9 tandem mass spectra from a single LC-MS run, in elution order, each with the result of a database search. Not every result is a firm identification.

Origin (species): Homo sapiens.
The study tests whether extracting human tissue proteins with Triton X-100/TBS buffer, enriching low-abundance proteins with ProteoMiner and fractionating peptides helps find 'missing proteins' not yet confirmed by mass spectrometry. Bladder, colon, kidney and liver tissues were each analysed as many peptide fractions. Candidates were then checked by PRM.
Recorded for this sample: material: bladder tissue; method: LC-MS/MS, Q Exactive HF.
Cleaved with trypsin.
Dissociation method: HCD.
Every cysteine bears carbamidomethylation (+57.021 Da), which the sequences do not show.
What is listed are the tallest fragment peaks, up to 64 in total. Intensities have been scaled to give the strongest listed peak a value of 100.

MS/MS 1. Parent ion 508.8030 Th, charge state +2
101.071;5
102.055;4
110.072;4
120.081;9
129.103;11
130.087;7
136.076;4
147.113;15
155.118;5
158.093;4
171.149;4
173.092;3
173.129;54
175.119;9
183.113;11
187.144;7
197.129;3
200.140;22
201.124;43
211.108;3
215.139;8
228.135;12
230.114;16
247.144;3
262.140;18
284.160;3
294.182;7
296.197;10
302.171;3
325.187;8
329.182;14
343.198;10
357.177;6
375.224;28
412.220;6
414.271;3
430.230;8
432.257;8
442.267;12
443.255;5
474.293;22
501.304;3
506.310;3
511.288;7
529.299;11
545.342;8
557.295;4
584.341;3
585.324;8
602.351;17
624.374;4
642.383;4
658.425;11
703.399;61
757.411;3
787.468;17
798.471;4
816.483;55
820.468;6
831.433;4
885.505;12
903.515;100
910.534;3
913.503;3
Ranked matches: {"ISLTQVLDK": "99%"}
Calculated mass: 1015.5914 Da
Backbone bonds with an ion: 8 of 8
Taxon: Homo sapiens
Labelled peaks: Imm-Q (101.071) | y1-18 (129.103) | y1-17 (130.087) | y1 (147.113) | a2 (173.129) | b2-18 (183.113) | int LT-28 (187.144) | int LT-18 (197.129) | int QV-28 (200.140) | b2 (201.124) | int LT (215.139) | int QV (228.135) | int TQ (230.114) | y2 (262.140) | int SLT-18 (284.160) | b3-18 (296.197) | int SLT (302.171) | int TQV (329.182) | y6-18^2 (343.198) | y3 (375.224) | int SLTQ (430.230) | int LTQV (442.267) | y8-18^2 (443.255) | y4 (474.293) | y5-18 (584.341) | y5-17 (585.324) | y5 (602.351) | b6-18 (624.374) | b6 (642.383) | y6 (703.399) | y7-18 (798.471) | y7 (816.483) | y8-18 (885.505) | y8 (903.515)

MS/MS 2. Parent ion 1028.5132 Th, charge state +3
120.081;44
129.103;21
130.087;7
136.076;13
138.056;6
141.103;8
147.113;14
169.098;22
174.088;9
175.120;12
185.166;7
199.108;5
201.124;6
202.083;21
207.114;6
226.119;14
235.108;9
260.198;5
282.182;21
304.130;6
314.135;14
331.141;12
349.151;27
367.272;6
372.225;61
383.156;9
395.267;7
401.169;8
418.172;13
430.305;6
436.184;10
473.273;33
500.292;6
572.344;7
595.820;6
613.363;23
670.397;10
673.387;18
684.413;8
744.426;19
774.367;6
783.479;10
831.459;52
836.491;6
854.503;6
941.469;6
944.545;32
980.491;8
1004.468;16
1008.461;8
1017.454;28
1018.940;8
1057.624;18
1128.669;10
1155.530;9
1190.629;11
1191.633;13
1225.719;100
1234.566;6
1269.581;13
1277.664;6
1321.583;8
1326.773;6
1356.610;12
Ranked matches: {"NSFSFSDEKLNSPTDSTPALLSATVTPQK picked at isotope +1": "90%"}
Calculated mass: 3081.5142 Da
Backbone bonds with an ion: 18 of 28
Taxon: Homo sapiens
Labelled peaks: Imm-F (120.081) | y1-18 (129.103) | y1-17 (130.087) | int PA-28 (141.103) | y1 (147.113) | int PA (169.098) | a2 (174.088) | int PT (199.108) | int LS (201.124) | b2 (202.083) | int SF-28 (207.114) | int PQ (226.119) | int SF (235.108) | int PAL (282.182) | int PTD (314.135) | b3-18 (331.141) | b3 (349.151) | y3 (372.225) | int PALL (395.267) | int SPTD (401.169) | b4-18 (418.172) | b4 (436.184) | y4 (473.273) | y5 (572.344) | y12^2 (613.363) | y6 (673.387) | y7 (744.426) | y8 (831.459) | y9 (944.545) | y10 (1057.624) | y11 (1128.669) | b10 (1155.530) | y12 (1225.719) | b11 (1269.581) | y13 (1326.773) | b12 (1356.610)

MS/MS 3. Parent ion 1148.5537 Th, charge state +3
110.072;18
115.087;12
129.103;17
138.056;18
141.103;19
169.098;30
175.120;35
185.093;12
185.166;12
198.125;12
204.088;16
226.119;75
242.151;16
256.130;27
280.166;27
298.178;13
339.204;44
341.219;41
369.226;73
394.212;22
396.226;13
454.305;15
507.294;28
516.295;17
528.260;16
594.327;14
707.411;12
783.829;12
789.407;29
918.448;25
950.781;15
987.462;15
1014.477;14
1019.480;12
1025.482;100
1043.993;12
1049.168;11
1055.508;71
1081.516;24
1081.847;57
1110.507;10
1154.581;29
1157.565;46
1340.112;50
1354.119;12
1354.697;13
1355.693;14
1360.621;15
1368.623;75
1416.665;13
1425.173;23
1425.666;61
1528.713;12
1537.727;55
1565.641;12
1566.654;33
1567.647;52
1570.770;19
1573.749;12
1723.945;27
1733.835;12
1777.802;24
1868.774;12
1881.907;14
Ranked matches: {"LSPAPQLGPSSDAHTSYYSESLVHESWFPPR picked at isotope +1": "90%"}
Calculated mass: 3441.6266 Da
Backbone bonds with an ion: 15 of 30
Taxon: Homo sapiens
Labelled peaks: Imm-H (110.072) | y1 (175.120) | int SPA (256.130) | b3-18 (280.166) | b3 (298.178) | int PQL (339.204) | y3 (369.226) | int PAPQ (394.212) | int PQLG (396.226) | int PAPQL (507.294) | y4 (516.295) | y8^2 (528.260) | b6 (594.327) | b7 (707.411) | y6 (789.407) | y7 (918.448) | y28^3 (1049.168) | y8 (1055.508) | y29^3 (1081.516) | y29^3+i (1081.847) | y9 (1154.581) | y23^2 (1340.112) | y11 (1354.697) | y11+i (1355.693) | y24^2 (1368.623) | y25-17^2 (1416.665) | y25^2 (1425.173) | y25^2+i (1425.666) | b28^2 (1537.727) | y13 (1570.770) | y14 (1733.835)

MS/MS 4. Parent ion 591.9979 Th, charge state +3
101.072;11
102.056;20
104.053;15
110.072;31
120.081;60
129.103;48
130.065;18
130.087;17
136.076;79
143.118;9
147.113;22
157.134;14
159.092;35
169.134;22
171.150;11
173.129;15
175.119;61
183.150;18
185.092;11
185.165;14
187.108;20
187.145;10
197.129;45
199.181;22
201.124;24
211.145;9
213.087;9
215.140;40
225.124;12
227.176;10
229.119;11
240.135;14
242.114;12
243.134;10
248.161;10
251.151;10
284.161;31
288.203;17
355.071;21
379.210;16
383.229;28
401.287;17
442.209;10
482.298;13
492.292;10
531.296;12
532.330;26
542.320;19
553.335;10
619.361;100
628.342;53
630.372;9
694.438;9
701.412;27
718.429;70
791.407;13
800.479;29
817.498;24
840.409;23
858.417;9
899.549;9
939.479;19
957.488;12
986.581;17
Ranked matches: {"ELETQKEVVVSMLLR": "99%"}
Calculated mass: 1772.9706 Da
Backbone bonds with an ion: 9 of 14
Taxon: Homo sapiens
Labelled peaks: Imm-Q (101.072) | a1 (102.056) | Imm-M (104.053) | y1 (175.119) | a2 (215.140) | b2-18 (225.124) | b2 (243.134) | y2 (288.203) | y3 (401.287) | y4 (532.330) | y5 (619.361) | y6 (718.429) | y7 (817.498) | b7-18 (840.409) | b7 (858.417) | b8-18 (939.479) | b8 (957.488)

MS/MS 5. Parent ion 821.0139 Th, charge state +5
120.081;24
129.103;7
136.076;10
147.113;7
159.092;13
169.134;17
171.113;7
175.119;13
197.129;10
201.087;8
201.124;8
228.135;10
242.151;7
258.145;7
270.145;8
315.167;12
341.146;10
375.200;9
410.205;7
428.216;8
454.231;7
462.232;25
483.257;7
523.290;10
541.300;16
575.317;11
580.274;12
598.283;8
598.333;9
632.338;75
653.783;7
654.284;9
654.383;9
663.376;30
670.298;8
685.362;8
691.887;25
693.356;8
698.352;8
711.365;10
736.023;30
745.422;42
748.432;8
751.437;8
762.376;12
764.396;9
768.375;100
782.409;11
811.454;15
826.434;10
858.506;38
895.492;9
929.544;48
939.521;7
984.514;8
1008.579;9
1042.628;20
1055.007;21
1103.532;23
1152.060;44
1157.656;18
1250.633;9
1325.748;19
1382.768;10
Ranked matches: {"EALNIIGDISTSTVSTPVPPPVDDTWLQSASSHSPTPQR": "90%"}
Calculated mass: 4100.0338 Da
Backbone bonds with an ion: 13 of 38
Taxon: Homo sapiens
Labelled peaks: Imm-W (159.092) | y1 (175.119) | b2 (201.087) | b4-18 (410.205) | b4 (428.216) | b5-18 (523.290) | b5 (541.300) | y5 (598.333) | b6 (654.383) | y6 (685.362) | y13^2 (698.352) | y20^3 (736.023) | y21^3 (768.375) | b8 (826.434) | b9 (939.521) | y19^2 (1055.007) | y20^2 (1103.532) | y21^2 (1152.060)

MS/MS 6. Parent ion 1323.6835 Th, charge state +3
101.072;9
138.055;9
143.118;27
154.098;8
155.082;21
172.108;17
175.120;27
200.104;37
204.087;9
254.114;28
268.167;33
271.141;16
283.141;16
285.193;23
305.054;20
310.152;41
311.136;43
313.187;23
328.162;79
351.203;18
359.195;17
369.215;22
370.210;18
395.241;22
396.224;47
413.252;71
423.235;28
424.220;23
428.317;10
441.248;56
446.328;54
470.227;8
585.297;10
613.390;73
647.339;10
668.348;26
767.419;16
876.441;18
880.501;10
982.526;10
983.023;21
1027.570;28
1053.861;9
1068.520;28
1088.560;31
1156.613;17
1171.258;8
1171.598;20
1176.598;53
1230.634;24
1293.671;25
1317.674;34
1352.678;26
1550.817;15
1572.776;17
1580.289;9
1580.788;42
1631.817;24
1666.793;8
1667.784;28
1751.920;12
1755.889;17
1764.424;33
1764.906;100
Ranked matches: {"QAAGIPGITPTEEKDGNLPDIVNSGSLHEFLVNLHER picked at isotope +1": "80%", "QAAGIPGITPTEEKDGN(deam)LPDIVNSGSLHEFLVNLHER": "5%"}
Taxon: Homo sapiens
Labelled peaks (top candidate): a1 (101.072) | int PG (155.082) | a2 (172.108) | y1 (175.120) | b2 (200.104) | b3-17 (254.114) | int GIP (268.167) | b3 (271.141) | b4-18 (310.152) | b4-17 (311.136) | int AAGI (313.187) | b4 (328.162) | int PGIT (369.215) | a5 (413.252) | b5-18 (423.235) | b5-17 (424.220) | b5 (441.248) | y10^2 (647.339) | y5 (668.348) | y6 (767.419) | y15^2 (876.441) | y7 (880.501) | y17^2 (982.526) | y17^2+i (983.023) | y8 (1027.570) | y19^2 (1088.560) | y9 (1156.613) | y22^2 (1230.634) | y10 (1293.671) | precursor-17^3 (1317.674) | y13 (1550.817) | y28^2 (1580.289) | y28^2+i (1580.788) | b34-17^2 (1755.889) | b34^2 (1764.424)

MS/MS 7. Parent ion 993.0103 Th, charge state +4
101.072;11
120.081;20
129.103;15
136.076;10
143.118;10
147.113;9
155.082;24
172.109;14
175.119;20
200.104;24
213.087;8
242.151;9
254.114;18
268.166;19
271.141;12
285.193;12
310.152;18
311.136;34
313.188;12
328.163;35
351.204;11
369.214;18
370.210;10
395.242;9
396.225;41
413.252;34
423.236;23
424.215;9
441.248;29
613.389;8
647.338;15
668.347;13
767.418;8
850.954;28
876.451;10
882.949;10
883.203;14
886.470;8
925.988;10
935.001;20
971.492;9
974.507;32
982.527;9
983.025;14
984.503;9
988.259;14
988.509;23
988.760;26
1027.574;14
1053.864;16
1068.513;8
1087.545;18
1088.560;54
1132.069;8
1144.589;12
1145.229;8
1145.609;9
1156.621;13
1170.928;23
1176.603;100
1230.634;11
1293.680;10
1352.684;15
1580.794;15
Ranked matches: {"QAAGIPGITPTEEKDGNLPDIVNSGSLHEFLVNLHER picked at isotope +1": "90%"}
Calculated mass: 3967.0076 Da
Backbone bonds with an ion: 18 of 36
Taxon: Homo sapiens
Labelled peaks: a1 (101.072) | Imm-F (120.081) | int PG (155.082) | a2 (172.109) | y1 (175.119) | b2 (200.104) | int PD (213.087) | int AGI (242.151) | b3-17 (254.114) | int GIP (268.166) | b3 (271.141) | b4-18 (310.152) | b4-17 (311.136) | int AAGI (313.188) | b4 (328.163) | int PGIT (369.214) | a5 (413.252) | b5-18 (423.236) | b5-17 (424.215) | b5 (441.248) | y10^2 (647.338) | y5 (668.347) | y6 (767.418) | y15^2 (876.451) | y16^2 (925.988) | y17^2 (982.527) | y17^2+i (983.025) | precursor-18^4 (988.259) | precursor-17^4 (988.509) | precursor-17^4+i (988.760) | y8 (1027.574) | y28^3 (1053.864) | y29^3 (1087.545) | y19^2 (1088.560) | y9 (1156.621) | b34^3 (1176.603) | y22^2 (1230.634) | y10 (1293.680)

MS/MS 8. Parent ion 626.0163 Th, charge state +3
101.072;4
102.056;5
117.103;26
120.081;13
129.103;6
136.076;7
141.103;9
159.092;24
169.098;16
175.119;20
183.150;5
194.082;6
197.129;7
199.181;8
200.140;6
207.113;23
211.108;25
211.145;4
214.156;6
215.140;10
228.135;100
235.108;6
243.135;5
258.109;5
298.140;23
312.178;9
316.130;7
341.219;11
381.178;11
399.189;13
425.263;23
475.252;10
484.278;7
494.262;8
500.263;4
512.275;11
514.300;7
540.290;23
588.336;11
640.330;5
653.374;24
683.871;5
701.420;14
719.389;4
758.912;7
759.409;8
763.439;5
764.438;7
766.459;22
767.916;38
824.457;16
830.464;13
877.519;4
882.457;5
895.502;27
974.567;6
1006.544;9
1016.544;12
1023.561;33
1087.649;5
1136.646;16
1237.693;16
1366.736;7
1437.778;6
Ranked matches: {"VQLPAETLQELLDLHR picked at isotope +1": "90%"}
Calculated mass: 1874.0262 Da
Backbone bonds with an ion: 14 of 15
Taxon: Homo sapiens
Labelled peaks: Imm-Q (101.072) | Imm-E (102.056) | int PA-28 (141.103) | int PA (169.098) | y1 (175.119) | int LP-28 (183.150) | int TL-18 (197.129) | a2 (200.140) | b2-17 (211.108) | int LP (211.145) | int TL (215.140) | b2 (228.135) | int EL (243.135) | int QE (258.109) | int PAE (298.140) | y2 (312.178) | b3 (341.219) | int PAET (399.189) | y3 (425.263) | int LQEL (484.278) | int PAETL (512.275) | y4 (540.290) | int PAETLQ (640.330) | y5 (653.374) | y11^2 (683.871) | y12^2 (719.389) | y13-18^2 (758.912) | y13-17^2 (759.409) | y6 (766.459) | y13^2 (767.916) | y14^2 (824.457) | y7 (895.502) | y8 (1023.561) | y9 (1136.646) | y10 (1237.693) | y11 (1366.736) | y12 (1437.778)

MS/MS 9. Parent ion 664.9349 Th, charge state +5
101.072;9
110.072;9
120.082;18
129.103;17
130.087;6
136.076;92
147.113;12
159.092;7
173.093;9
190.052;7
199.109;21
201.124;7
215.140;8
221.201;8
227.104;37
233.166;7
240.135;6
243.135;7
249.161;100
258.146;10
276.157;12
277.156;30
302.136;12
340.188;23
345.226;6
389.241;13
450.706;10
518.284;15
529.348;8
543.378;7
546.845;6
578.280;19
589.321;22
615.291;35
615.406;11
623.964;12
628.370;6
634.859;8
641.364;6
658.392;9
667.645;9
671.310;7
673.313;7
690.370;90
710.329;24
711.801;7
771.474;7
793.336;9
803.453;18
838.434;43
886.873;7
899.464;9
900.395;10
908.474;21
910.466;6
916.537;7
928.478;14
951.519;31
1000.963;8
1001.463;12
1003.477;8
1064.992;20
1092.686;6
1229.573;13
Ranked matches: {"YLPELMAEKDSLDPSFTHAMQLLTAEIEK": "90%"}
Calculated mass: 3319.6356 Da
Backbone bonds with an ion: 10 of 28
Taxon: Homo sapiens
Labelled peaks: Imm-Q (101.072) | Imm-H (110.072) | Imm-F (120.082) | y1-18 (129.103) | y1-17 (130.087) | Imm-Y (136.076) | y1 (147.113) | int TA (173.093) | int PE-28 (199.109) | int SL (201.124) | int LT (215.140) | int PE (227.104) | int EL (243.135) | a2 (249.161) | y2-18 (258.146) | y2 (276.157) | b2 (277.156) | int TAE (302.136) | int LPE (340.188) | y3 (389.241) | y4 (518.284) | y5 (589.321) | int PELMAE (671.310) | y6 (690.370) | y7 (803.453) | y16-18^2 (899.464) | y16^2 (908.474) | y8 (916.537)